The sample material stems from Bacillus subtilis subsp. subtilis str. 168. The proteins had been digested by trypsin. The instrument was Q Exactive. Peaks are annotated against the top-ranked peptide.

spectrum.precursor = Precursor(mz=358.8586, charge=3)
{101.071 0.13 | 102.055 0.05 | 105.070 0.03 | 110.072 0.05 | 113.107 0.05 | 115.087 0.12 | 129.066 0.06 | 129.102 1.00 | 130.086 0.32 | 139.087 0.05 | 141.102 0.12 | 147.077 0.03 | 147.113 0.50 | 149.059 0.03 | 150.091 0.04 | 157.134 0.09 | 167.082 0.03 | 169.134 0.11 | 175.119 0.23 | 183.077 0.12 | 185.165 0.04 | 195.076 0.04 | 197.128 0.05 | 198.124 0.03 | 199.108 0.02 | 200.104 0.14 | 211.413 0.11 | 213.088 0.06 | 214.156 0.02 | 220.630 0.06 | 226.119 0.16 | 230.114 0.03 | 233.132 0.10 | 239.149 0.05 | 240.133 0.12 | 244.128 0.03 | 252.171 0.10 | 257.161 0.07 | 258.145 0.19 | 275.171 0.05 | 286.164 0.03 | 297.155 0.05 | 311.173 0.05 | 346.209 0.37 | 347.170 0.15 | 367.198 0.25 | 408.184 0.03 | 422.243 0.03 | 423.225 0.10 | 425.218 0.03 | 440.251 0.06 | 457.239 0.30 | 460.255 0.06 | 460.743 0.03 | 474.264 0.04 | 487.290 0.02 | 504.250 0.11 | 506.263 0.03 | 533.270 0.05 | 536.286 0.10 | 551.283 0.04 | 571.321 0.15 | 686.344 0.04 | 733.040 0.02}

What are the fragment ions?
* 147.11 = y1 +K
* 275.17 = y2 +Q
* 346.21 = y3 +A
* 474.26 = y4 +Q
* 571.32 = y5 +P
* 286.16 = y5^2
* 686.34 = y6 +D
* 504.25 = b4
* 129.10 = y1-H2O
* 130.09 = y1-NH3
* 257.16 = y2-H2O
* 258.15 = y2-NH3
* 457.24 = y4-NH3
* 197.13 = b2-CH4SO
* 440.25 = b4-CH4SO
* 233.13 = a2
* 297.16 = internal PQA
* 425.22 = internal PQAQ
* 101.07 = imm Q

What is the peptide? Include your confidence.
1) M[+15.9949]LKDPQAQK - 0.99

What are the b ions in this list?
b4.

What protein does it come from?
Uncharacterized protein YjlC (yjlC, O34633), residues 113 to 121.

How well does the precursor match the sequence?
m/z calculated: 358.8586. Resulting error: 0.0 ppm.

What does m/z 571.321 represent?
The ion at m/z 571.321 is y5, corresponding to the last 5 residues (PQAQK), charge 1+.